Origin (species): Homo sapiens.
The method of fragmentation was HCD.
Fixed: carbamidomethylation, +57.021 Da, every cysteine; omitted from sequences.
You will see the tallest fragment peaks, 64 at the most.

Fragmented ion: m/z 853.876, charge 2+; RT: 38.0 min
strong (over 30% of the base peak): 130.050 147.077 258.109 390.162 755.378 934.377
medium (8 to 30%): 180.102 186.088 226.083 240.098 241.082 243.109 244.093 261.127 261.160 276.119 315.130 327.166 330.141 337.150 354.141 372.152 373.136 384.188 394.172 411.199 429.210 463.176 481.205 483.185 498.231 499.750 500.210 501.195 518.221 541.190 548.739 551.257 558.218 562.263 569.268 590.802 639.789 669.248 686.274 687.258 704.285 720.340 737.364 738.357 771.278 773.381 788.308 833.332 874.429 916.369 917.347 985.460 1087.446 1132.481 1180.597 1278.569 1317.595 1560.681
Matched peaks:
- 130.050: y1-NH3
- 147.077: y1
- 186.088: b2
- 226.083: b3-NH3
- 243.109: b3
- 244.093: int. NE
- 258.109: y2-H2O
- 276.119: y2
- 315.130: int. GQ(+0.98)Q
- 330.141: b4
- 372.152: y3-H2O
- 373.136: y3-NH3
- 390.162: y3
- 411.199: b5-H2O
- 429.210: b5
- 498.231: b6-H2O
- 500.210: y4-H2O
- 501.195: y4-NH3
- 518.221: y4
- 569.268: b7-H2O
- 686.274: y6-H2O
- 687.258: y6-NH3
- 704.285: y6
- 773.381: b9
- 833.332: y7
- 874.429: b10
- 916.369: y8-H2O
- 917.347: y8-NH3
- 934.377: y8
- 985.460: b11-H2O
- 1317.595: b14
- 1560.681: b16
Rank 1: GQGSVSASVTEGQ(+0.98)QNEQ (near certain, 98%)
Monoisotopic mass: 1705.7391 Da
Matched intensity: 61%
Protein match: Protein SEC13 homolog (SEC13, P55735)
Position in protein: 306-322
Species: Homo sapiens
Neutral mass: 1705.737 Da